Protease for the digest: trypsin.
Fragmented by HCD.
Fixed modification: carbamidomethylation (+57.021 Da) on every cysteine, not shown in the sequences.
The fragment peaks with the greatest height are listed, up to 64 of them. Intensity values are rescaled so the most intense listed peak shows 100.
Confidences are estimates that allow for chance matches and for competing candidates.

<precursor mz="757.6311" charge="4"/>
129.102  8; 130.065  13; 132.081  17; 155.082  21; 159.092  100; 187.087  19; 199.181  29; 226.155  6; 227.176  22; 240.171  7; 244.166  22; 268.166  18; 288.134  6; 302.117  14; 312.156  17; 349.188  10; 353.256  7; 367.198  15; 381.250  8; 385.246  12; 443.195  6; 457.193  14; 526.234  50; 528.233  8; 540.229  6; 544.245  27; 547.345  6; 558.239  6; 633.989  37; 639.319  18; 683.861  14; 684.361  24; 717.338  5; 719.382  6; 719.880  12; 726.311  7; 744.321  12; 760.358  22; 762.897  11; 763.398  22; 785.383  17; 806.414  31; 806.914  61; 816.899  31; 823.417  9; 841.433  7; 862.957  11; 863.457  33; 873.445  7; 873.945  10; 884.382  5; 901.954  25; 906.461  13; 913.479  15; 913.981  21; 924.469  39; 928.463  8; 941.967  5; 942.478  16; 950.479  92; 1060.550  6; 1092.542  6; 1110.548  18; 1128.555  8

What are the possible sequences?
ILGTPTEETWPGILSNEEFKTYNYPK (confidence 99%)

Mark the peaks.
159.092 is Imm-W | 950.479 is y16++ | 924.469 is b9-H2O+ | 633.989 is y16+++ | 816.899 is y13++ | 199.181 is a2+ | 901.954 is y15++ | 244.166 is y2+ | 760.358 is y12++ | 227.176 is b2+ | 155.082 is PG internal | 268.166 is PGI internal | 1110.548 is b10-H2O+ | 785.383 is y6+ | 942.478 is b9+ | 913.479 is y7+ | 457.193 is PTEE internal | 385.246 is b4+ | 744.321 is PTEETW internal | 873.945 is y14++ M+1 | 823.417 is b8-H2O+ | 129.102 is y1-H2O+ | 381.250 is PGIL internal | 1128.555 is b10+ | 841.433 is b8+ | 873.445 is y14++ | 288.134 is TW internal | 226.155 is y2-H2O+ | 558.239 is PTEET internal | 1060.550 is y8+ | 941.967 is y16-NH3++

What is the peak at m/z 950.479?
Ion y16++ is the peak at m/z 950.479: the last 16 residues (PGILSNEEFKTYNYPK), charge 2+.

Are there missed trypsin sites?
Yes: after K20 (1 in all).

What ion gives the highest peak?
m/z 159.092 is identified as Imm-W, representing the immonium ion of tryptophan.